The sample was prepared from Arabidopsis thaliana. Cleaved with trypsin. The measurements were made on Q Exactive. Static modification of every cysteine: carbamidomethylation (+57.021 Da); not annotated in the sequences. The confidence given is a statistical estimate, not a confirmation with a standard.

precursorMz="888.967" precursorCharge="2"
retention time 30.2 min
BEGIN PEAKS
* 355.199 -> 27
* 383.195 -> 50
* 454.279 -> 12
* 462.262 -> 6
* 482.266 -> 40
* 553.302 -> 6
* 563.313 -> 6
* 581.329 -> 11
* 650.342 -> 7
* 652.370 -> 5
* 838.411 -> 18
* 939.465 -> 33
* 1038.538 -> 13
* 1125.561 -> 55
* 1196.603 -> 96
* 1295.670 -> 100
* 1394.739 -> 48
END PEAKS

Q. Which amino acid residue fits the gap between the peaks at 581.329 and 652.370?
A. With a residue mass of 71.037, alanine (A) matches the gap of 71.041.

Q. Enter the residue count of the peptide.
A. Length: 18 residues.

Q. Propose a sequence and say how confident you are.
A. PDAVVVASVTSTSTVESK (confidence 0.99)

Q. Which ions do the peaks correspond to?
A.
a(4)	355.199
b(4)	383.195
y(4)	462.262
b(5)	482.266
y(5)	563.313
b(6)	581.329
y(6)	650.342
b(7)	652.370
y(8)	838.411
y(9)	939.465
y(10)	1038.538
y(11)	1125.561
y(12)	1196.603
y(13)	1295.670
y(14)	1394.739